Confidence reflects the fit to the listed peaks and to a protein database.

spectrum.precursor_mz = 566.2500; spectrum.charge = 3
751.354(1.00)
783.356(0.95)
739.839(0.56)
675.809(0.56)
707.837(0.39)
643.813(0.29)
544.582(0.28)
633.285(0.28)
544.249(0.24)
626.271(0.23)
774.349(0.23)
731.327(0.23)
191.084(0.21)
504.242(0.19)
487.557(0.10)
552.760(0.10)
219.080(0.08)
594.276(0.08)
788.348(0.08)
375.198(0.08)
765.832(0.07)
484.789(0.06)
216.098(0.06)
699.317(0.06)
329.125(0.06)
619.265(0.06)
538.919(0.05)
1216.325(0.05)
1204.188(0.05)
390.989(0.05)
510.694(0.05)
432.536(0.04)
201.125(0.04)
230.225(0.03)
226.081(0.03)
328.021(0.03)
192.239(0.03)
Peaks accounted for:
751.354	y12-CH4SO++
783.356	y12++
739.839	y11++
675.809	y10++
707.837	y11-CH4SO++
643.813	y10-CH4SO++
633.285	y5
544.249	y8-NH3++
626.271	y9++
774.349	y12-H2O++
731.327	b6-H2O
191.084	a2
504.242	y4
552.760	y8++
219.080	b2
594.276	y9-CH4SO++
375.198	y3
216.098	SQ internal
329.125	b3-H2O
619.265	M[Oxidation]REW internal
First choice: MSQVM[Oxidation]REWEEAER (secure, 99%)
Chemical formula: C69H109N21O25S2
Calculated mass: 1695.7345 Da
Intensity explained: 84%
Cleavages seen: 8 of 12
Protein's organism: Homo sapiens
Measured neutral mass: 1695.728 Da
Residues whose order the peaks leave open: R6-W8, A11-R13

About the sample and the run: Origin (species): Homo sapiens. The study characterises the protein content of microvesicles isolated from pooled human cerebrospinal fluid. Microvesicles from two CSF pools were separated by gel electrophoresis, and gel bands were analysed by high-sensitivity LC-MS/MS. The sample: material: cerebrospinal fluid microvesicles. The proteins were cleaved with trypsin. The fragmentation method was HCD.